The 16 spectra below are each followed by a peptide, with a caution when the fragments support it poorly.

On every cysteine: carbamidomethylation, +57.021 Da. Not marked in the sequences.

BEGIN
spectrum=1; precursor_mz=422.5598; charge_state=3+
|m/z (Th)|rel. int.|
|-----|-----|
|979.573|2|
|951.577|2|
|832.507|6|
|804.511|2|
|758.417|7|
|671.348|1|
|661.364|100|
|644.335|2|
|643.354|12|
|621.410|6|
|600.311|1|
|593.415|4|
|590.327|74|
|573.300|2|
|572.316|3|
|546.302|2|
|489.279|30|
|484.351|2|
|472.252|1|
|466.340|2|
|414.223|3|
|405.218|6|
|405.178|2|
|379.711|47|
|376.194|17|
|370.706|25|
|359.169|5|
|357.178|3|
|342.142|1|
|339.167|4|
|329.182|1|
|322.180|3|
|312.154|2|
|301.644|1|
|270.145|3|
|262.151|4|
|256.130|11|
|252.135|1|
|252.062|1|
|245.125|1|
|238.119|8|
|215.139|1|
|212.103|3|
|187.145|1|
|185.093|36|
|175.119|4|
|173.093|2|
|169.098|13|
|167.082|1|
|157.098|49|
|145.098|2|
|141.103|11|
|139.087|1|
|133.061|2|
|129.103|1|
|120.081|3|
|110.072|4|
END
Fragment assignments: y4 = 489.279, y7++ = 370.706, y6 = 643.354, y1 = 175.119, y6++ = 322.180, y5 = 546.302, y4-NH3 = 472.252
Candidates, best first:
  GPAGPSGPPGKEGR via the M+2 peak: tentative, 50%
  PAISHRDLNSR: speculative, 15%
  anything else: speculative, 35%
Different peptides fit this precursor.

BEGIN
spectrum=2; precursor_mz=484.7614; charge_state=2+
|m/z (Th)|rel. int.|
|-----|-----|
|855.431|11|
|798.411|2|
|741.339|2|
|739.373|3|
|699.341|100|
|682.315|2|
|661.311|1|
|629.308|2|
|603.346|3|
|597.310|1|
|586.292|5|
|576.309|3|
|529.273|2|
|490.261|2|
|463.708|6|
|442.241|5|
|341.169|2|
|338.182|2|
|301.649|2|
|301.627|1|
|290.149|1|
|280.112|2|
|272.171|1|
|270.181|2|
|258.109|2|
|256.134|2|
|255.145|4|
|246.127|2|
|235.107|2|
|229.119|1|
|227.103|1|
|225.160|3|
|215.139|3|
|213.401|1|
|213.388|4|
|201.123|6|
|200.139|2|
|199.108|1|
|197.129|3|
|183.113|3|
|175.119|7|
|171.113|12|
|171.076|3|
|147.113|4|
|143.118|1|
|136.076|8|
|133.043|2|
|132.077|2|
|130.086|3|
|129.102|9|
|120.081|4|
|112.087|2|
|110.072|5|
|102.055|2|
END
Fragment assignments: y7 = 699.341, b2 = 171.113, y9 = 855.431, y1 = 175.119, y6 = 586.292, y4 = 442.241, y2-NH3 = 255.145, int P(ox)G = 171.076, b3 = 270.181, y7-NH3 = 682.315, y5-H2O++ = 256.134, immonium R-NH3 = 112.087, y8 = 798.411, y5 = 529.273, y7-H2O++ = 341.169, int P(ox)GS = 258.109, y2 = 272.171, a2 = 143.118
Candidates, best first:
  IGVP(ox)GSP(ox)GPR: fair, 75%
  anything else: speculative, 25%

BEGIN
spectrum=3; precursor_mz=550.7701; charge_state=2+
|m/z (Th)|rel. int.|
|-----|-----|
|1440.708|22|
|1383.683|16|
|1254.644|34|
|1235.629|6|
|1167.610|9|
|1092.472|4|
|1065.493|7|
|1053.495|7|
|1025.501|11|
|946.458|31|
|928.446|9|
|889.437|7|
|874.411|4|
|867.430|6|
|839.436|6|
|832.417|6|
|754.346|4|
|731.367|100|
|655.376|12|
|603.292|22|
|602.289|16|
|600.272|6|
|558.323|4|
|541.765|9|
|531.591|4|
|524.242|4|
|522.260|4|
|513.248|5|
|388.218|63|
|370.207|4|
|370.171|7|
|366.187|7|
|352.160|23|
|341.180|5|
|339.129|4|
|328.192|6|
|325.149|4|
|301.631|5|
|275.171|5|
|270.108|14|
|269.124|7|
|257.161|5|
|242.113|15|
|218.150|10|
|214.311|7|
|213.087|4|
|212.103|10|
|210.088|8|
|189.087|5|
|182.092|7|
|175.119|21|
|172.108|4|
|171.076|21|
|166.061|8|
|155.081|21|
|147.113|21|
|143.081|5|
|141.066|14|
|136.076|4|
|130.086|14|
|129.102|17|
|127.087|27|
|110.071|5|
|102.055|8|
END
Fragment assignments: y7 = 731.367, y10 = 946.458, a2 = 127.087, b5-H2O = 352.160, b2 = 155.081, y1 = 175.119, y11-H2O = 1025.501, b3 = 212.103, prec-H2O++ = 541.765, y10-H2O = 928.446, b4 = 269.124, y7++ = 366.187, y9 = 889.437, b5 = 370.171, y8 = 832.417, y11-H2O++ = 513.248, y11++ = 522.260
Candidates, best first:
  GPGGTP(ox)GTIGDR: fair, 70%
  anything else: speculative, 30%

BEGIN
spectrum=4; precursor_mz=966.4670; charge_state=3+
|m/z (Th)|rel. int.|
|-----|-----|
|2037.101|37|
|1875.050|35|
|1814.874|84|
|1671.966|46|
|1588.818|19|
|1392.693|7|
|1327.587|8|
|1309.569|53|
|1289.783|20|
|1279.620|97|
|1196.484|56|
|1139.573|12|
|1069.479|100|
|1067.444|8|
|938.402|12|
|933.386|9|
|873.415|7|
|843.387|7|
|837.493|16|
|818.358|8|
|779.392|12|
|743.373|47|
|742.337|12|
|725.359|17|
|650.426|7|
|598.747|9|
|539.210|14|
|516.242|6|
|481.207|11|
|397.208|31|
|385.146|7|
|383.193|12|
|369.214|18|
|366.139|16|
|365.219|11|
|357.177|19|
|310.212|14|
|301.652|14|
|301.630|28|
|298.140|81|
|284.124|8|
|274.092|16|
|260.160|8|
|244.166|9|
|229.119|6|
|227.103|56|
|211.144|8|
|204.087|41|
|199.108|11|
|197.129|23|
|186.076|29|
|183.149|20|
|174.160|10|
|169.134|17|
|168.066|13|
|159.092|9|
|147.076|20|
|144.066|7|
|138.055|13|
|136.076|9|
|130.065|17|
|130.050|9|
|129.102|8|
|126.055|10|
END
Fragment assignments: y9 = 1069.479, y11 = 1279.620, b10 = 1196.484, b11 = 1309.569, y14 = 1588.818, int IPV = 310.212, y6 = 742.337, b8 = 938.402, y1-H2O = 130.050, b10++ = 598.747, immonium W = 159.092, b9 = 1067.444, y7 = 843.387, y12 = 1392.693, y4 = 516.242
Candidates, best first:
  IHGGEEWEEEIPVLPIPETPEPDRE: good, 90%
Precursor error: +0.9 ppm
Cleavages seen: 10 of 24

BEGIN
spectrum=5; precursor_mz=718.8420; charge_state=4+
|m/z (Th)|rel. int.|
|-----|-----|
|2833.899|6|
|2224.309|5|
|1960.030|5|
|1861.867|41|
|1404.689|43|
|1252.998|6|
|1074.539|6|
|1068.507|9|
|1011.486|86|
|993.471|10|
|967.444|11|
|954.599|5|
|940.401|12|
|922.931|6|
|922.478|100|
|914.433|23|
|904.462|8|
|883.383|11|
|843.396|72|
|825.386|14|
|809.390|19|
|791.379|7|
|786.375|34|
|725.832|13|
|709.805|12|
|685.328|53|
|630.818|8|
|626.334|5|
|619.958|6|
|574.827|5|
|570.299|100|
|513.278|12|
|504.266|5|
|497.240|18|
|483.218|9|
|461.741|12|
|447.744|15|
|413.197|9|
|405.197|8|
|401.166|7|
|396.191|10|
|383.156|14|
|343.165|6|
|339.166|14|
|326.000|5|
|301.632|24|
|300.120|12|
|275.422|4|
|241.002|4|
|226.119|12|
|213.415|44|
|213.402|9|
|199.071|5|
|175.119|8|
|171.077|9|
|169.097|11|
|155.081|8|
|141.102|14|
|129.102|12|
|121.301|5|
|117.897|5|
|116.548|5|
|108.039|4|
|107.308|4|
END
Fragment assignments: no ion series assigned
Candidates, best first: unknown

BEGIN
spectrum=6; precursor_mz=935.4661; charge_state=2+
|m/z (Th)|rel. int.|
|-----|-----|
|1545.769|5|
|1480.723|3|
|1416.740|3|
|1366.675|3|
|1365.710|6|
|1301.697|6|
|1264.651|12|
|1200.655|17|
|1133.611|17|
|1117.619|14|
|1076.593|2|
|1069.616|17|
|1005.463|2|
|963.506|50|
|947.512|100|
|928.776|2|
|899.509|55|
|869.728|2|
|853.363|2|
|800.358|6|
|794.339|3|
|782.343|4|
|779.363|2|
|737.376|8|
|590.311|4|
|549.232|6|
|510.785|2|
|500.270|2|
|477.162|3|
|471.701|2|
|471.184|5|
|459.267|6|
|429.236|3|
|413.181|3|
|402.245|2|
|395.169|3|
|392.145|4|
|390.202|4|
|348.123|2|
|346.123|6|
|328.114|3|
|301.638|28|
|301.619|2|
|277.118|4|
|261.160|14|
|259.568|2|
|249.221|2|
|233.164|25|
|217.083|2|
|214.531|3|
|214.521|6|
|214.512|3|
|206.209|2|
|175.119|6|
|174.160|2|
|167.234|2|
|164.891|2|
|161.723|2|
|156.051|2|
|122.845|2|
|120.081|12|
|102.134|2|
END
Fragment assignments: y8 = 963.506, a2 = 233.164, y10 = 1133.611, b2 = 261.160, y11 = 1264.651, immonium F = 120.081, y6 = 737.376, y4 = 459.267, y1 = 175.119, int EDT = 346.123, y12 = 1365.710, b3 = 390.202, y5 = 590.311, int FED = 392.145, int EDTM = 477.162, int EDT-H2O = 328.114, y13 = 1480.723, b7 = 794.339, y9 = 1076.593, y3 = 402.245, int DTM = 348.123
Candidates, best first:
  LFEDTMGLP(ox)LFMGQVR: firm, 98%
Precursor error: +0.6 ppm
Cleavages seen: 12 of 15

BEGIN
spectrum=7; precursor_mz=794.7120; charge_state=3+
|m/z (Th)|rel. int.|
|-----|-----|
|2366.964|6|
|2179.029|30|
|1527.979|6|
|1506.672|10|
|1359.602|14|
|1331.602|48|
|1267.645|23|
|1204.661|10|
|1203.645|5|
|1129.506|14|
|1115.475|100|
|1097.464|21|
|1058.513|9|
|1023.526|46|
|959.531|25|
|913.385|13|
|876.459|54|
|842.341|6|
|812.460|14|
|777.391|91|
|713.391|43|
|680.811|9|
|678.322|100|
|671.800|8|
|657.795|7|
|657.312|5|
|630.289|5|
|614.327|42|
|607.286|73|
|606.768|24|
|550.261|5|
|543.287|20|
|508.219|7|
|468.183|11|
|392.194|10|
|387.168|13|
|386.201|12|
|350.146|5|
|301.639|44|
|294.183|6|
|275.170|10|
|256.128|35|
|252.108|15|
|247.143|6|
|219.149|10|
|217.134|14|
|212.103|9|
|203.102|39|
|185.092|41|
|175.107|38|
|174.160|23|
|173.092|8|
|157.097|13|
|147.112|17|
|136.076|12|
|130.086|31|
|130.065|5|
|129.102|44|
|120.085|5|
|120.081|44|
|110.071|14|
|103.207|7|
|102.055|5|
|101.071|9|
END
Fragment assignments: b10 = 1115.475, y6 = 678.322, y7 = 777.391, y5 = 607.286, y8 = 876.459, a12 = 1331.602, y9 = 1023.526, y1-H2O = 129.102, immonium F = 120.081, y7-CH4SO = 713.391, y6-CH4SO = 614.327, b2-H2O = 185.092, b2 = 203.102, a2 = 175.107, b3-H2O = 256.128, y1-NH3 = 130.086, y9-CH4SO = 959.531, b11++ = 606.768, y11 = 1267.645, b10-H2O = 1097.464, y5-CH4SO = 543.287, y1 = 147.112, int HN = 252.108, immonium H = 110.071, y8-CH4SO = 812.460, b12 = 1359.602, y3-NH3 = 386.201, int SEHN = 468.183, b13 = 1506.672, y2 = 275.170, int FV-CO = 219.149, int PFF = 392.194, int NP = 212.103, immonium Q = 101.071, int TA = 173.092, int FV = 247.143, y4 = 550.261, y11-CH4SO = 1203.645, b6-H2O = 630.289, immonium E = 102.055
Candidates, best first:
  TTATCISEHNPFFVVAGM(ox)QQK: firm, 99%
Precursor error: -0.1 ppm
Cleavages seen: 11 of 20

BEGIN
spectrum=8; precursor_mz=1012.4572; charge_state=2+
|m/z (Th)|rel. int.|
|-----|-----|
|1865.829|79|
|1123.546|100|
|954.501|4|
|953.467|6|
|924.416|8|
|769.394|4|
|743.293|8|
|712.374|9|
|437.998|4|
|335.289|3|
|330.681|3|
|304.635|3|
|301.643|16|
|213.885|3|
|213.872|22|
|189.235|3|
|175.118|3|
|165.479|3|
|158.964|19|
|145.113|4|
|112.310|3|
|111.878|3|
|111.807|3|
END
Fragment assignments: y13 = 1123.546, y22 = 1865.829, y8 = 712.374, y22-H2O++ = 924.416, y9 = 769.394, y1 = 175.118
Candidates, best first:
  GTPGGSGSNGEP(ox)GPSGPP(ox)GAAGAR: speculative, 35%
  anything else: fair, 65%

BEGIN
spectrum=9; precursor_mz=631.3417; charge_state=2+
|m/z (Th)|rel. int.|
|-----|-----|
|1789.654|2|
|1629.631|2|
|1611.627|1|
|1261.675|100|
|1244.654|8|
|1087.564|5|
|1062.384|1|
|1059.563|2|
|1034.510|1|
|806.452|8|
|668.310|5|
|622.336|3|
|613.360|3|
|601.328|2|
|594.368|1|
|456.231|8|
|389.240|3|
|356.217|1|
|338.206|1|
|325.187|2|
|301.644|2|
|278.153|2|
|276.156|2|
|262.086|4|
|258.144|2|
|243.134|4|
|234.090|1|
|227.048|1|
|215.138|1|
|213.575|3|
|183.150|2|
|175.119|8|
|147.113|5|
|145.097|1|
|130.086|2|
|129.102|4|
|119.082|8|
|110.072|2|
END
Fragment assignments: prec = 1261.675, b7 = 806.452, y1 = 175.119, y4 = 456.231, b10 = 1087.564, y6 = 668.310, prec-H2O++ = 622.336, immonium H = 110.072, a2 = 183.150, b3 = 325.187, a10 = 1059.563, b5 = 594.368, y9-NH3 = 1034.510
Candidates, best first:
  PLNLRPDGSHR: fair, 75%
  anything else: speculative, 25%

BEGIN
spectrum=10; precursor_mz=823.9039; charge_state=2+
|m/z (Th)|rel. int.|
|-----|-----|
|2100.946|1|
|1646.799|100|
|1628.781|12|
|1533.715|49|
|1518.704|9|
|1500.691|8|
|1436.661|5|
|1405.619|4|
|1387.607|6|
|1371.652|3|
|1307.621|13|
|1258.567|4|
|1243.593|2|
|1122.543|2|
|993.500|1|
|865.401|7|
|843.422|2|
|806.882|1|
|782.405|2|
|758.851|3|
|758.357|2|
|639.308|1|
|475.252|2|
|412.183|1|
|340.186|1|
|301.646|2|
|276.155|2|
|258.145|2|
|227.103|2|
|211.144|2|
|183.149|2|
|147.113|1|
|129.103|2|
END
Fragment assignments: no ion series assigned
Candidates, best first: no confident match

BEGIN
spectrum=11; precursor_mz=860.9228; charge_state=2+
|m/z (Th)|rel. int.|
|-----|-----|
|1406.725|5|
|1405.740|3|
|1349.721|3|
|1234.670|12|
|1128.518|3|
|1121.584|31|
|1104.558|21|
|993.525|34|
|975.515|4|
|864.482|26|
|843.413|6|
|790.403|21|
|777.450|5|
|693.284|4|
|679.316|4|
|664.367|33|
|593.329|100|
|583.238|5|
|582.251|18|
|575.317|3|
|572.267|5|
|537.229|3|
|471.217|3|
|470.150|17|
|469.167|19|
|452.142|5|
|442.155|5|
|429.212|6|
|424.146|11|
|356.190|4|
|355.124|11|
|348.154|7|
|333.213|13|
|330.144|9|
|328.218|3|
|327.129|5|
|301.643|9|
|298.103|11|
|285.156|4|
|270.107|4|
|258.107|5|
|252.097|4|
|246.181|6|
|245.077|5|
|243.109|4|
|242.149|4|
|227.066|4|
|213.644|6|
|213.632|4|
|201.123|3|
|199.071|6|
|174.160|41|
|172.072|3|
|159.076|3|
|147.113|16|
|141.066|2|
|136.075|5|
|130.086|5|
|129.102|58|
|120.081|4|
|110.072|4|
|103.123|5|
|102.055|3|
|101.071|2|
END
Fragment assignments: y5 = 593.329, y1-H2O = 129.102, y9 = 993.525, y6 = 664.367, y10 = 1121.584, y8 = 864.482, y10-NH3 = 1104.558, b5-H2O = 469.167, b6-H2O = 582.251, b5-NH3 = 470.150, y1 = 147.113, y3 = 333.213, y11 = 1234.670, b4-H2O = 355.124, b3-H2O = 298.103, int PYS-H2O = 330.144, int PYS = 348.154, y2 = 246.181, int QE = 258.107, b2 = 245.077, b6-NH3 = 583.238, y1-NH3 = 130.086, immonium Y = 136.075, y7 = 777.450, int GNL = 285.156, b2-H2O = 227.066, int NLQ = 356.190, int LQ = 242.149, y9-H2O = 975.515, int AGN = 243.109, y13 = 1405.740, y5-H2O = 575.317, int SL = 201.123, int GN = 172.072, a1 = 102.055, b11 = 1128.518, immonium Q = 101.071
Candidates, best first:
  EN(deam)AGNLQESLAPYSVK: firm, 98%
Precursor error: -0.3 ppm
Cleavages seen: 12 of 15

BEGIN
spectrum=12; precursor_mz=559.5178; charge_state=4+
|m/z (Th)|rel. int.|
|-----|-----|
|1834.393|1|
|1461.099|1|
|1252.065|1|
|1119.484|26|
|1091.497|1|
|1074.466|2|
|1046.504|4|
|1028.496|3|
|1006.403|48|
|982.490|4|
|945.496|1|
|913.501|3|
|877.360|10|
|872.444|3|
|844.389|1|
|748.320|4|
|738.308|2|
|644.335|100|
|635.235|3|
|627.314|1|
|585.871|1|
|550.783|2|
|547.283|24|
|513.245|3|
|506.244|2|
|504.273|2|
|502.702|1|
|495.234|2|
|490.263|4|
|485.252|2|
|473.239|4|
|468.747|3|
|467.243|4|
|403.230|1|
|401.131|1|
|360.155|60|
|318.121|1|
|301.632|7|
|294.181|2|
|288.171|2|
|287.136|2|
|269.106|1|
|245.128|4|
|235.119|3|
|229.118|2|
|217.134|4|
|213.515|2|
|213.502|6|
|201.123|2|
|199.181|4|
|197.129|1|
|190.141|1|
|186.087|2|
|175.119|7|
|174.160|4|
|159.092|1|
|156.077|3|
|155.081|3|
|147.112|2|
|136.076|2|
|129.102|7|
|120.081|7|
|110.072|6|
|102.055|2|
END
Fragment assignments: y6 = 644.335, int PFD = 360.155, b8 = 1006.403, b9 = 1119.484, y5 = 547.283, b7 = 877.360, y1 = 175.119, immonium F = 120.081, immonium H = 110.072, y4-NH3 = 473.239, int PF-CO = 217.134, y4 = 490.263, b6 = 748.320, int PF = 245.128, y8 = 872.444, int PG = 155.081, b5 = 635.235, immonium E = 102.055, int DL-CO = 201.123, y2-NH3 = 287.136, int DL = 229.118, a9 = 1091.497, b2 = 269.106, y6-NH3 = 627.314, b5++ = 318.121, y3 = 403.230
Candidates, best first:
  MHHNDLEEIPFDLPGSVER: firm, 99%
Precursor error: -0.2 ppm
Cleavages seen: 12 of 18

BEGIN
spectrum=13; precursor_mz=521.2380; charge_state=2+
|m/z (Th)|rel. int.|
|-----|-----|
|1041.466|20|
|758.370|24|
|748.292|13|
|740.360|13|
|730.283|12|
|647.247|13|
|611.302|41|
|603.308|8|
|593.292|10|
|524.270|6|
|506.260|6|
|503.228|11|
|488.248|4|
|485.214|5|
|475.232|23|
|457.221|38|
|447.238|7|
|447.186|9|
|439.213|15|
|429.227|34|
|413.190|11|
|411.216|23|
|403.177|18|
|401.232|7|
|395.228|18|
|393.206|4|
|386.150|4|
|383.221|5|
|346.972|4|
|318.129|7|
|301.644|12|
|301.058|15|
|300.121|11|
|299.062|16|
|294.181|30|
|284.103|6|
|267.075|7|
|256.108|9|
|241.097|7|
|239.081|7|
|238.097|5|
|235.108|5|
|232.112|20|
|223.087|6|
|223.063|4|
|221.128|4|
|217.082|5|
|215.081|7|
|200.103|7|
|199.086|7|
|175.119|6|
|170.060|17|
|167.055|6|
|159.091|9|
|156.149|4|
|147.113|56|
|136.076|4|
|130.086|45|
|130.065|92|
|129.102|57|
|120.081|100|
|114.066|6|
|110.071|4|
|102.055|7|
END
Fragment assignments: immonium F = 120.081, y1-H2O = 129.102, y1 = 147.113, y1-NH3 = 130.086, y5 = 611.302, y2 = 294.181, y6 = 758.370, prec = 1041.466, a3 = 403.177, y3 = 395.228, b6 = 748.292, y6-H2O = 740.360, b5 = 647.247, b6-H2O = 730.283, y5-H2O = 593.292, immonium W = 159.091, a2 = 256.108, b2-NH3 = 267.075, immonium E = 102.055, int SET = 318.129, b2 = 284.103, y4 = 524.270, y4-H2O = 506.260, int FS = 235.108, int SE = 217.082
Candidates, best first:
  N(-nh3)WFSETFK: fair, 75%
  anything else: speculative, 25%

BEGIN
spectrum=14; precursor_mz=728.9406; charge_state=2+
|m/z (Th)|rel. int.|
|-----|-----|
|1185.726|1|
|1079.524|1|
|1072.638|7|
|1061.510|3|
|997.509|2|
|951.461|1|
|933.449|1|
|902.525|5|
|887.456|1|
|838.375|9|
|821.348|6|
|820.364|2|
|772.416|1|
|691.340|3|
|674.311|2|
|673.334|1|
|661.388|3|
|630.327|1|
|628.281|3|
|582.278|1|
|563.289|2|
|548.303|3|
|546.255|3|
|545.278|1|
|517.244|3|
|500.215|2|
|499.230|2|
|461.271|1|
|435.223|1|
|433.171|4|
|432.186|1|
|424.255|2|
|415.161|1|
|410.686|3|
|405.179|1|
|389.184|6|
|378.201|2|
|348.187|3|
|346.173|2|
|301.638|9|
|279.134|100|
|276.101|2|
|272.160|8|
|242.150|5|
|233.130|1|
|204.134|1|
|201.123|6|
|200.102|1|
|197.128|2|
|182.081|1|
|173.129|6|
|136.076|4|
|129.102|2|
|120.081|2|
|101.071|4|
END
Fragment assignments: b3 = 272.160, y11 = 1072.638, a2 = 173.129, b2 = 201.123, y9 = 902.525, immonium Q = 101.071, y7 = 661.388, y6 = 548.303, y4 = 348.187, y1-H2O = 129.102, b5-H2O = 424.255, y5 = 461.271, y2 = 204.134, y8-NH3 = 772.416, y12 = 1185.726
Candidates, best first:
  SIALGLLQLSLGSGK: firm, 99%
Precursor error: +0.4 ppm
Cleavages seen: 9 of 14

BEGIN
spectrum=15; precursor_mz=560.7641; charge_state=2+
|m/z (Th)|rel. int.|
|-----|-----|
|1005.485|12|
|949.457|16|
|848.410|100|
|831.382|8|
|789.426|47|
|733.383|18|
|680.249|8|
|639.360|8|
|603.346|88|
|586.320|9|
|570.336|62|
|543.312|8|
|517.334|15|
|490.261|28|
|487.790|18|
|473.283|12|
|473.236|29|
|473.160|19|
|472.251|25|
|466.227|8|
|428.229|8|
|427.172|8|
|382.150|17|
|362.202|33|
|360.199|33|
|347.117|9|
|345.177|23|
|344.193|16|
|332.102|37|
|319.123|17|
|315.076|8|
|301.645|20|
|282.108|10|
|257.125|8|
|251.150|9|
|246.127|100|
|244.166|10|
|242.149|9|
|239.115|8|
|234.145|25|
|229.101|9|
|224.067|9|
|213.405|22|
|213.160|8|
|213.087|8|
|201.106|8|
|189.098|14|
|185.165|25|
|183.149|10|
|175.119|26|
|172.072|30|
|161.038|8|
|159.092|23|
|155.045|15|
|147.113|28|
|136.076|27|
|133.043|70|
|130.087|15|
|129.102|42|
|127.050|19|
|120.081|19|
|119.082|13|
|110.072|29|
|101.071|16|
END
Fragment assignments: y5 = 603.346, immonium C(cam) = 133.043, y6 = 789.426, y1-H2O = 129.102, b3 = 332.102, y3 = 362.202, b2 = 172.072, y4-NH3 = 473.236, y1 = 147.113, y4 = 490.261, y2 = 234.145, y4-H2O = 472.251, y3-NH3 = 345.177, immonium W = 159.092, y3-H2O = 344.193, immonium Q = 101.071, y7 = 949.457, b2-NH3 = 155.045, y1-NH3 = 130.087, y5-NH3 = 586.320, b3-NH3 = 315.076, int WLQ = 428.229, y7-H2O++ = 466.227
Candidates, best first:
  GNCWLQQSK: firm, 99%
Precursor error: +0.5 ppm
Cleavages seen: 7 of 8

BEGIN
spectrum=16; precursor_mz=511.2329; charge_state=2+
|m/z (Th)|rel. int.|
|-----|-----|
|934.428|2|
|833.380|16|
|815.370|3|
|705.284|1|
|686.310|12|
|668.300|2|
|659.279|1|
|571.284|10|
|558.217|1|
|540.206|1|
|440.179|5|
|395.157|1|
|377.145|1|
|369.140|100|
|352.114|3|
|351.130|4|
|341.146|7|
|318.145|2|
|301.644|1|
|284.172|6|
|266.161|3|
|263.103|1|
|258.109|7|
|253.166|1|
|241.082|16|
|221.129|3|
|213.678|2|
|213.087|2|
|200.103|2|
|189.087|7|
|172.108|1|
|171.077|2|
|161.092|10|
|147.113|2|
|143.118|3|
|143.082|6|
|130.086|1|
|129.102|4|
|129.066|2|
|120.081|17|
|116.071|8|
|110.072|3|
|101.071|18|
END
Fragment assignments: immonium F = 120.081, y7 = 833.380, y6 = 686.310, a2 = 161.092, y5 = 571.284, b2 = 189.087, y2 = 284.172, y1-H2O = 129.102, immonium H = 110.072, y7-H2O = 815.370, y2-H2O = 266.161, y1 = 147.113, y8 = 934.428, y6-H2O = 668.300, b2-H2O = 171.077, b3-H2O = 318.145, y1-NH3 = 130.086
Candidates, best first:
  STFDGTEHK: firm, 99%
Precursor error: +0.0 ppm
Cleavages seen: 6 of 8

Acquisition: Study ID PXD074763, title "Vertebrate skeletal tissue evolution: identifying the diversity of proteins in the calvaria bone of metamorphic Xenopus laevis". The sample originates from Xenopus laevis. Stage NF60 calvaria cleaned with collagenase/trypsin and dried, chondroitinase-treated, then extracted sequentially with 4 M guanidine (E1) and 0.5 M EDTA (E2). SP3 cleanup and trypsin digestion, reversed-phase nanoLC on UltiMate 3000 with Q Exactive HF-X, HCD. Peptides were produced with trypsin as the protease. Spectra from Q Exactive HF-X. Note that fragments of known charge are reported as if singly charged.